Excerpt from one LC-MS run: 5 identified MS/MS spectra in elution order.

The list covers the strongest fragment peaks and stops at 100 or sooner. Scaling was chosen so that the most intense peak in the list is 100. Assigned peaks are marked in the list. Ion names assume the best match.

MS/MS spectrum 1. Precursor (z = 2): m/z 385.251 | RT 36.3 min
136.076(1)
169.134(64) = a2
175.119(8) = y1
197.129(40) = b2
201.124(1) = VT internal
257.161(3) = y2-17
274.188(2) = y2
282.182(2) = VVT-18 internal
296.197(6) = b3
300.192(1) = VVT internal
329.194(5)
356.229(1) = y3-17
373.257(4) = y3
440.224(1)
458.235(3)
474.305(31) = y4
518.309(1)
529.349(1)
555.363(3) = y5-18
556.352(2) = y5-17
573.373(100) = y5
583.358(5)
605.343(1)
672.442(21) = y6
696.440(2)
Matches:
  PVVTVVR 99%
Bonds covered: 6 of 6; Taxon: Homo sapiens; Order not fixed by the main ion series: none

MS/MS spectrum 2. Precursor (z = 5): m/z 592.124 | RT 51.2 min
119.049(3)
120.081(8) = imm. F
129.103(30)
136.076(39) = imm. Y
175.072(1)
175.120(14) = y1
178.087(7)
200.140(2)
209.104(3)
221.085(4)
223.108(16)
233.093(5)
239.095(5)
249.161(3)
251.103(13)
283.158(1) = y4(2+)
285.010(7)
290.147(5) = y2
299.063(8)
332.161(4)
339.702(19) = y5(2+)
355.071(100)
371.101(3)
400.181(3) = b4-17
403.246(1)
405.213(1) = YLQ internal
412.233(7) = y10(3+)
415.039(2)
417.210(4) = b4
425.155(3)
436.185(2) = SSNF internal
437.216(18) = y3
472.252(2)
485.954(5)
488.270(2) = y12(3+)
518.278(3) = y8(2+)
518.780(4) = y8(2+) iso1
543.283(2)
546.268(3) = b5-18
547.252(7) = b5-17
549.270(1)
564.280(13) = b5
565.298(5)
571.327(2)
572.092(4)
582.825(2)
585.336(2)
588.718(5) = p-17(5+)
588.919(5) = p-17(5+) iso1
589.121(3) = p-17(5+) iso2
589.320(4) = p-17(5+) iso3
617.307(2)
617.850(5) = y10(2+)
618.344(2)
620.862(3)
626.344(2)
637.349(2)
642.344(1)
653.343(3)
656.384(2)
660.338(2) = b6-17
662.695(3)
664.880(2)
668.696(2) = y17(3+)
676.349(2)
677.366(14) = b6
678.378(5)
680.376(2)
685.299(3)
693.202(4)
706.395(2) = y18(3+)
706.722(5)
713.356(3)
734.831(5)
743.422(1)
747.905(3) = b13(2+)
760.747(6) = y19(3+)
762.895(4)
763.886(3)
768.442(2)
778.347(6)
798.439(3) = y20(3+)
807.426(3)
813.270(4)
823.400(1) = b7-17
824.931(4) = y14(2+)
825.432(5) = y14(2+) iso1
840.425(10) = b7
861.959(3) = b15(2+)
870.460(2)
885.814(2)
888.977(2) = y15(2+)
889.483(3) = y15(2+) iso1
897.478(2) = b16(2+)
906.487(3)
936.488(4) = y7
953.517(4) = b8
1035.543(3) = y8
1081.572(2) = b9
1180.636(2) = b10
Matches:
  KSSNFLYLQVKGEVEAKVEELKFDR 99%
Bonds covered: 18 of 24; Taxon: Homo sapiens; Order not fixed by the main ion series: K1-N4, G12-E13, V14-E15

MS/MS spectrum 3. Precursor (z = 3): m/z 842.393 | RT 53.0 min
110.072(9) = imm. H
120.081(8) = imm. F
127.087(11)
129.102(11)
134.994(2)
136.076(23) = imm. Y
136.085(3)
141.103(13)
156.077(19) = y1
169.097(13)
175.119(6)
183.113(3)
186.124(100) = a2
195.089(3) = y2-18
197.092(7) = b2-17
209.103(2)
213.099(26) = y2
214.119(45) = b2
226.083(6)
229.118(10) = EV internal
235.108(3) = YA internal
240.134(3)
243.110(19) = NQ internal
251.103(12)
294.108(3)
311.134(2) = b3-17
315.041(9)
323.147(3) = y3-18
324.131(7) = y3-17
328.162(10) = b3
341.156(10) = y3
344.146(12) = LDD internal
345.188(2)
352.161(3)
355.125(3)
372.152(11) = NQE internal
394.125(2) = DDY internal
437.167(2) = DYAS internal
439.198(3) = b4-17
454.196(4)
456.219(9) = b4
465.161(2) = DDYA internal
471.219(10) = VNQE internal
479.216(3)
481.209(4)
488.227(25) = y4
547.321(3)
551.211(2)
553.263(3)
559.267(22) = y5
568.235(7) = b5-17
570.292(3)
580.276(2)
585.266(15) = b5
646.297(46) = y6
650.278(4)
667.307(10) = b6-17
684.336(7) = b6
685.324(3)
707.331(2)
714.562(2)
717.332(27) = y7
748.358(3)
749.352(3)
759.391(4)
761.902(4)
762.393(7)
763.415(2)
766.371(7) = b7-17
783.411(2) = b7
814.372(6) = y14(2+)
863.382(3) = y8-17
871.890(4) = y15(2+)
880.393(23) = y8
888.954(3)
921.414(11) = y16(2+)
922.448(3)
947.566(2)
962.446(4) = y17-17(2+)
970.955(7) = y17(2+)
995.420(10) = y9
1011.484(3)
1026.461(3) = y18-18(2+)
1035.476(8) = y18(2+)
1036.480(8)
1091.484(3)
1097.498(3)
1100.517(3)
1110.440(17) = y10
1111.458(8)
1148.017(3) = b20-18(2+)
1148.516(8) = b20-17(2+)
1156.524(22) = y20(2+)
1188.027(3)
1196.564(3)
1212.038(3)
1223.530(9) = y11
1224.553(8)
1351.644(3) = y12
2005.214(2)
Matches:
  NVNQEVVDFEKLDDYASAFQGH 99%
Bonds covered: 19 of 21; Taxon: Homo sapiens; Order not fixed by the main ion series: N1-V2, F9-E10

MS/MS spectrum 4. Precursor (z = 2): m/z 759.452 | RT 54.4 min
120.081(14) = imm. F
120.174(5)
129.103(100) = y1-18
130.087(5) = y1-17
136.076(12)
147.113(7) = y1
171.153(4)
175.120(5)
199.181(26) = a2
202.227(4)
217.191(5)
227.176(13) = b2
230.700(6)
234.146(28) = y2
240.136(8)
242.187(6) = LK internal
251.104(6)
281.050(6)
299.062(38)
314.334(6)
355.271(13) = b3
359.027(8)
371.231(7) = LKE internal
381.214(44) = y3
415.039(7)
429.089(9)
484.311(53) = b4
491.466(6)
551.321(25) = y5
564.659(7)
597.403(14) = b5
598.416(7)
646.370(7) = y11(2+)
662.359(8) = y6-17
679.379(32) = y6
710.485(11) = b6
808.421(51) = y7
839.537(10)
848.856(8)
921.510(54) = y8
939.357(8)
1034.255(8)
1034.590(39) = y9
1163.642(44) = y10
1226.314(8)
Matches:
  LLKEILEQGLFSK 99%
Bonds covered: 10 of 12; Taxon: Homo sapiens; Order not fixed by the main ion series: G9-L10

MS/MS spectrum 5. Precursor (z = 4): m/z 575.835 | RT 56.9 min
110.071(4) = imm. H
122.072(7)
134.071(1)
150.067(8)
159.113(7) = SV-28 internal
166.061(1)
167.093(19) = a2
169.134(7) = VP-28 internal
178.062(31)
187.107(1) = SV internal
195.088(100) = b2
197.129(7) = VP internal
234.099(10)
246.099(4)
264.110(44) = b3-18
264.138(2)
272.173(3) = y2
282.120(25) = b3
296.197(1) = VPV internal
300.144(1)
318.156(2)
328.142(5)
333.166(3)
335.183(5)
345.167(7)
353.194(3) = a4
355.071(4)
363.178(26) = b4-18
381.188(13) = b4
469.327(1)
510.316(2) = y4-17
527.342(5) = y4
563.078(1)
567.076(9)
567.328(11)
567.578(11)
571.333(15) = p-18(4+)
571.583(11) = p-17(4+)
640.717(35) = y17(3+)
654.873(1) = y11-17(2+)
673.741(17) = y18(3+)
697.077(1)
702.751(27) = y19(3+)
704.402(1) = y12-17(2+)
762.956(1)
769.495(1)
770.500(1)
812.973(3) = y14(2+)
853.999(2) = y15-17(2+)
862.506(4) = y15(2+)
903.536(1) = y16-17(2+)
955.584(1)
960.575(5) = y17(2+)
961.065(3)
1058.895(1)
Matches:
  GHSVPVVTVVRAMLNNVVRPR 90%
Bonds covered: 7 of 20; Taxon: Homo sapiens; Order not fixed by the main ion series: G1-H2, P5-V6, T8-V17, V18-R19, P20-R21

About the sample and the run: Organism: Homo sapiens. These are HCD spectra.